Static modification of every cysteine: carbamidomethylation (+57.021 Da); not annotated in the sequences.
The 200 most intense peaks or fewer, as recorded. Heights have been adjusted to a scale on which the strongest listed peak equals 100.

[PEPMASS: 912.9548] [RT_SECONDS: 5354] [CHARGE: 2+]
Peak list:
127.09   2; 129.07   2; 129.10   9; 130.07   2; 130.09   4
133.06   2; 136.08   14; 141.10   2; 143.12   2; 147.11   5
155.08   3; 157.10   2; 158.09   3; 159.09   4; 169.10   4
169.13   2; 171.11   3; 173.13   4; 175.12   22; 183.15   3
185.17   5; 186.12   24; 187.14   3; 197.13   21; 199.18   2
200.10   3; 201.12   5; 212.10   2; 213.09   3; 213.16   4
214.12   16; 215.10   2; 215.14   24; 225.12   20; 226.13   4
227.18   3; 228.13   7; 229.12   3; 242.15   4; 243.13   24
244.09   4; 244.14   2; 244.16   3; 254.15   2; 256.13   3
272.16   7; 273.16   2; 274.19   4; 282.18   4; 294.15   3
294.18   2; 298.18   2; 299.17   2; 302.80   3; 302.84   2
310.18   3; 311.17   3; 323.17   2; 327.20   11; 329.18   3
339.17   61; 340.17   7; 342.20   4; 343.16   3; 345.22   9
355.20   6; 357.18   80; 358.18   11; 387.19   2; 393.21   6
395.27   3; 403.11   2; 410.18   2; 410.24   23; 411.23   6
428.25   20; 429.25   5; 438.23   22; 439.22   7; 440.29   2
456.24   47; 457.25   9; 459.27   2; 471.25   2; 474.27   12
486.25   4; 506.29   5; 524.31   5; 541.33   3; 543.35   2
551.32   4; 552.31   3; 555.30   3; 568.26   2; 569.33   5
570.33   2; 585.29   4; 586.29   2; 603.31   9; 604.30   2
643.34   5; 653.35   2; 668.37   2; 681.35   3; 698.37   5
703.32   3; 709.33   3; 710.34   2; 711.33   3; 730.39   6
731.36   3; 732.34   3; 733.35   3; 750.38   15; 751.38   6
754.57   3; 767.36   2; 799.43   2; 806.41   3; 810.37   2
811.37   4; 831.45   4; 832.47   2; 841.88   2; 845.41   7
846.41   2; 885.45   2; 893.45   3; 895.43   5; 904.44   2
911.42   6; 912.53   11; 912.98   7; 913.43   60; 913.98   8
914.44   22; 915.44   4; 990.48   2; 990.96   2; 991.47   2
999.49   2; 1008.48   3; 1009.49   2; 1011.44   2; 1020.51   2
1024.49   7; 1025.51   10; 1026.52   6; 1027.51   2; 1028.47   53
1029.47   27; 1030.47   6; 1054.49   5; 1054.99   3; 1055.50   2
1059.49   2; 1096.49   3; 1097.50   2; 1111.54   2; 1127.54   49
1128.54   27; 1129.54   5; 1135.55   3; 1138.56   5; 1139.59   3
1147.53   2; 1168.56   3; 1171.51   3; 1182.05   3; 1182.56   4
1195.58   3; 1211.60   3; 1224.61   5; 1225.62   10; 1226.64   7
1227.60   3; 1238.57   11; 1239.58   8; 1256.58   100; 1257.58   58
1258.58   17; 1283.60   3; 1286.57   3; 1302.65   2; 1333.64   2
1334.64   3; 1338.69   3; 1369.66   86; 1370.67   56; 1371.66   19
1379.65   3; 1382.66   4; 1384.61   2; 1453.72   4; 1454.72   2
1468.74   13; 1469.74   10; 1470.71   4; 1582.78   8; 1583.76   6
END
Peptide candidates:
* ELNVIEVDYFEEAVR (confidence 99%)
Calculated mass: 1823.8941 Da | Explained intensity: 66% | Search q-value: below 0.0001 | Protein: Peroxisomal succinyl-coenzyme A thioesterase (Acot4, Q8BWN8) | Protein positions: 199-213 | Taxon: Mus musculus | Stretches of unproven order: E1-L2, D8-Y9
Explained peaks: 136.08 (imm Y); 143.12 (internal-AV-CO); 158.09 (y1-NH3); 171.11 (internal-AV); 175.12 (y1); 185.17 (internal-VI-CO); 186.12 (internal-NV-CO); 201.12 (internal-EV-CO); 213.16 (internal-VI); 214.12 (internal-NV); 215.10 (internal-VD); 215.14 (a2); 225.12 (b2-H2O); 226.13 (b2-H2O 13C); 228.13 (internal-LN); 229.12 (internal-EV); 243.13 (b2); 244.14 (b2 13C); 274.19 (y2); 327.20 (internal-LNV); 329.18 (a3); 339.17 (b3-H2O); 340.17 (b3-H2O 13C); 342.20 (internal-VIE); 345.22 (y3); 357.18 (b3); 358.18 (b3 13C); 428.25 (a4); 429.25 (a4 13C); 438.23 (b4-H2O); 439.22 (b4-NH3); 440.29 (internal-LNVI); 456.24 (b4); 457.25 (b4 13C); 474.27 (y4); 541.33 (a5); 551.32 (b5-H2O); 552.31 (b5-NH3); 569.33 (b5); 570.33 (b5 13C); 603.31 (y5); 681.35 (b6-NH3); 698.37 (b6); 750.38 (y6); 751.38 (y6 13C); 904.44 (prec-NH3++); 1011.44 (y8-NH3); 1028.47 (y8); 1029.47 (y8 13C); 1030.47 (y8 13C2); 1127.54 (y9); 1128.54 (y9 13C); 1129.54 (y9 13C2); 1238.57 (y10-H2O); 1239.58 (y10-H2O 13C); 1256.58 (y10); 1257.58 (y10 13C); 1258.58 (y10 13C2); 1333.64 (b11-H2O); 1334.64 (b11-H2O 13C); 1369.66 (y11); 1370.67 (y11 13C); 1371.66 (y11 13C2); 1468.74 (y12); 1469.74 (y12 13C); 1582.78 (y13)

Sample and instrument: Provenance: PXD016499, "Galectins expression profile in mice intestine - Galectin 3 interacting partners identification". Origin (species): Mus musculus. Sample details: strain: C57BL/6; material: jejunum enterocytes. The peptides result from digestion with trypsin. Precursors were fragmented using HCD.